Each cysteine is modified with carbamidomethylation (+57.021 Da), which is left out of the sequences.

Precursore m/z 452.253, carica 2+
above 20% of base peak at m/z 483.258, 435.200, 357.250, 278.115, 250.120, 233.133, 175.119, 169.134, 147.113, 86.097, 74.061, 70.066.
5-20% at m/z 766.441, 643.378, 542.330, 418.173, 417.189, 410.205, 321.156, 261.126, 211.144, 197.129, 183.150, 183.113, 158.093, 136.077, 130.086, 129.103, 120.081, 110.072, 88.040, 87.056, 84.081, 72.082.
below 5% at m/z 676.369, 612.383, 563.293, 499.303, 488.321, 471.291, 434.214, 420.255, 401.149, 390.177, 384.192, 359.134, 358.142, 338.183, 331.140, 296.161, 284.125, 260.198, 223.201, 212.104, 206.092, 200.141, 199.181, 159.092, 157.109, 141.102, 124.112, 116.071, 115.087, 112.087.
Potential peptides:
- M[+15.9949]LTANPLK, 99%
Mods: oxidation on M1
Cleavages seen: 6 of 7
Protein match: HpcH/HpaI aldolase/citrate lyase domain-containing protein (SMACR_02816, A0A8S9A1U6)
Species: Sordaria macrospora
Stretches of unproven order: M1-L2
Explained peaks: 70.07: imm P, 74.06: imm T, 84.08: imm K-NH3, 86.10: imm L/I, 87.06: imm N, 129.10: y1-H2O, 130.09: y1-NH3, 147.11: y1, 197.13: b2-CH4SO, 233.13: a2, 260.20: y2, 261.13: b2, 357.25: y3, 420.26: p-CH4SO(2+), 471.29: y4, 483.26: b5-CH4SO, 542.33: y5, 643.38: y6

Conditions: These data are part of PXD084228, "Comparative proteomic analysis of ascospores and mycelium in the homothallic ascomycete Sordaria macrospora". The sample material stems from Sordaria macrospora. Experimental condition: genotype: wild type; medium: SWG medium. Digestion enzyme: trypsin. The spectra come from Q Exactive HF, and fragmentation was by HCD.